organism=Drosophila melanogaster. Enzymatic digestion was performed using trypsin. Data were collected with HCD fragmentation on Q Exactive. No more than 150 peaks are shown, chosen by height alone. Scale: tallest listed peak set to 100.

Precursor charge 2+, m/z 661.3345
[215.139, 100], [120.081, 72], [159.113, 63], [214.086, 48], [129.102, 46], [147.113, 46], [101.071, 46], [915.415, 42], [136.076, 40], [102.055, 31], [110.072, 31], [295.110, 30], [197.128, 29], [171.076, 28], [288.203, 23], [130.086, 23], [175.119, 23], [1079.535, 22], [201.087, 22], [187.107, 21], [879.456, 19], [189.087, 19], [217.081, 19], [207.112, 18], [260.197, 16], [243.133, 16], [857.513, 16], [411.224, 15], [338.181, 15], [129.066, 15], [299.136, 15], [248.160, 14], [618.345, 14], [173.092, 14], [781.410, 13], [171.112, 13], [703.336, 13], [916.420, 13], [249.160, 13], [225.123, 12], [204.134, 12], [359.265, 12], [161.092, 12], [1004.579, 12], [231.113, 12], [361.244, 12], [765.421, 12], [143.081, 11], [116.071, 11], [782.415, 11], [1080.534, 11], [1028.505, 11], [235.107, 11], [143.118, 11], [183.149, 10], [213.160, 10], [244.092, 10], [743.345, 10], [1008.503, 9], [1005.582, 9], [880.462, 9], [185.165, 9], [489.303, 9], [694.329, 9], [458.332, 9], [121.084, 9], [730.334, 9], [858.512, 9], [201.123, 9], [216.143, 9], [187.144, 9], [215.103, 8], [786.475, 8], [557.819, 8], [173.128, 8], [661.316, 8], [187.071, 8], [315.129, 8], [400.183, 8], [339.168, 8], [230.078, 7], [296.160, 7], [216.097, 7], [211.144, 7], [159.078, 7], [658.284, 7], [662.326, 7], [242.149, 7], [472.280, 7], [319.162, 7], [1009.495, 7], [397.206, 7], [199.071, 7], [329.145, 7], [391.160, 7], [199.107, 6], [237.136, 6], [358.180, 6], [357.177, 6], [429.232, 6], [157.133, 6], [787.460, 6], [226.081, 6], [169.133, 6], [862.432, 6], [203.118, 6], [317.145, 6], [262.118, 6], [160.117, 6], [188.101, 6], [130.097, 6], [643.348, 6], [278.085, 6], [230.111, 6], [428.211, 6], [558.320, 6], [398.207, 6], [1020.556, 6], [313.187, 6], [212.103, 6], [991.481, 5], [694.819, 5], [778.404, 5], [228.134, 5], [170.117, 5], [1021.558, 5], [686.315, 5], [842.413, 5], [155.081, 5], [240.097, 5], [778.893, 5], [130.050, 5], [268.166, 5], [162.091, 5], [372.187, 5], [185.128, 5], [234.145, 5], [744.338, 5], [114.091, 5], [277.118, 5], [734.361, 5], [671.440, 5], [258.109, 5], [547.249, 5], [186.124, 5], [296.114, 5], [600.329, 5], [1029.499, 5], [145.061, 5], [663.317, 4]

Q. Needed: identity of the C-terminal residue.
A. K, lysine.

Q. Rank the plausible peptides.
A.
1. EIAENFEQLTK (99%)

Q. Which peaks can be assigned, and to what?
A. immonium Q (101.07); a1 (102.06); immonium F (120.08); immonium F isotope (121.08); y1-H2O (129.10); y1-NH3 (130.09); y1 (147.11); a2 (215.14); a2 isotope (216.14); b2-H2O (225.12); b2 (243.13); y2 (248.16); b3-H2O (296.16); internal AEN (315.13); y3 (361.24); internal ENF (391.16); internal IAEN (428.21); y4-NH3 (472.28); y4 (489.30); y5-H2O (600.33); y5 (618.35); b6-H2O (686.32); y7-NH3 (862.43); y7 (879.46); y7 isotope (880.46); y8-NH3 (991.48); y8 (1008.50); y9 (1079.54); y9 isotope (1080.53)

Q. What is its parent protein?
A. U3 small nucleolar ribonucleoprotein protein MPP10 (Dmel\CG13097, Q9VLK1), residues 15 to 25.

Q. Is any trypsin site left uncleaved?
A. No missed cleavages.

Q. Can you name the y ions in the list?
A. y1, y2, y3, y4, y5, y7, y8 and y9.

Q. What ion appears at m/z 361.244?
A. m/z: 361.244 | Ion: y3 | Description: the last 3 residues (LTK), charge 1+